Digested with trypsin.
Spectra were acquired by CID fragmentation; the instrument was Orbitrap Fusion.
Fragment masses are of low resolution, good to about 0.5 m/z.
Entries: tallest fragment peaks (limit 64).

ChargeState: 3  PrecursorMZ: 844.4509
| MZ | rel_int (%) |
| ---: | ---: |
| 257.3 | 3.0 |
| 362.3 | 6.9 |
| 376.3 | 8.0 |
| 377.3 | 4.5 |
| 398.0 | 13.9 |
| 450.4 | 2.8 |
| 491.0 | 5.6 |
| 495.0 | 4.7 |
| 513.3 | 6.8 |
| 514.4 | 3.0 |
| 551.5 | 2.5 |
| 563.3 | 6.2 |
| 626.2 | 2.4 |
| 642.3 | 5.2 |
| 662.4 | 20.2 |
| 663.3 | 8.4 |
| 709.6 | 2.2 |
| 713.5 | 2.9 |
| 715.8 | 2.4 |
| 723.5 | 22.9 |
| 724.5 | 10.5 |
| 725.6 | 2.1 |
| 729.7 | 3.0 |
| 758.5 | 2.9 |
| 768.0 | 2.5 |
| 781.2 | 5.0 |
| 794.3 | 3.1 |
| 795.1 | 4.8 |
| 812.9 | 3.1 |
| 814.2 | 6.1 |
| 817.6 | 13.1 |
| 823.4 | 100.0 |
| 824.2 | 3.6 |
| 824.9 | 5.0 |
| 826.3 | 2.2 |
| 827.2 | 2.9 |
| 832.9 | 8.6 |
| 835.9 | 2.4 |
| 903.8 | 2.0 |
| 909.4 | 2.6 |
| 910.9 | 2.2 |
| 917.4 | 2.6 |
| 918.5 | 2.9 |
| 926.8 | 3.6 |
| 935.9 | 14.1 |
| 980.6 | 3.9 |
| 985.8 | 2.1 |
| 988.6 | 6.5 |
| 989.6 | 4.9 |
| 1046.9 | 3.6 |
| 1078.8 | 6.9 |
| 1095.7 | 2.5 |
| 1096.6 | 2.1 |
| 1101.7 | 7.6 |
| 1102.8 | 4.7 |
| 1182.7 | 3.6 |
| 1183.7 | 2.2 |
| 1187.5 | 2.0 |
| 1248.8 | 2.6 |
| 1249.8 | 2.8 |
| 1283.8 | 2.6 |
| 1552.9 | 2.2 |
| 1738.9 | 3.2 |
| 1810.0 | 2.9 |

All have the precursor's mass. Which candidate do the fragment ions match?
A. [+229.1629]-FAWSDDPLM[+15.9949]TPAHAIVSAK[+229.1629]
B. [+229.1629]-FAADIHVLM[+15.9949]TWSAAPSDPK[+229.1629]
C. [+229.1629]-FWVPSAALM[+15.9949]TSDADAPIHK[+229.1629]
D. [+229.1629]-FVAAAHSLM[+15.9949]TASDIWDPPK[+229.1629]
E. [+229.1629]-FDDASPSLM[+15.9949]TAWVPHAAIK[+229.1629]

[+229.1629]-FWVPSAALM[+15.9949]TSDADAPIHK[+229.1629], labeled C. Ion types: b and y; matched: 5 for A, 6 for B, 25 for C, 5 for D and 5 for E.

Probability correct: 99%
Identified fragments:
mz,ion
257.3,y2(2+)
362.3,y4(2+)
376.3,y1
398.0,y5(2+)
491.0,y7(2+)
513.3,y2
514.4,y2 isotope
563.3,b2
642.3,y10(2+)
662.4,b3
663.3,b3 isotope
723.5,y4
724.5,y4 isotope
909.4,y6
917.4,b6
935.9,y16(2+)
980.6,y7
988.6,b7
989.6,b7 isotope
1095.7,y8
1096.6,y8 isotope
1101.7,b8
1102.8,b8 isotope
1182.7,y9
1183.7,y9 isotope
1248.8,b9
1283.8,y10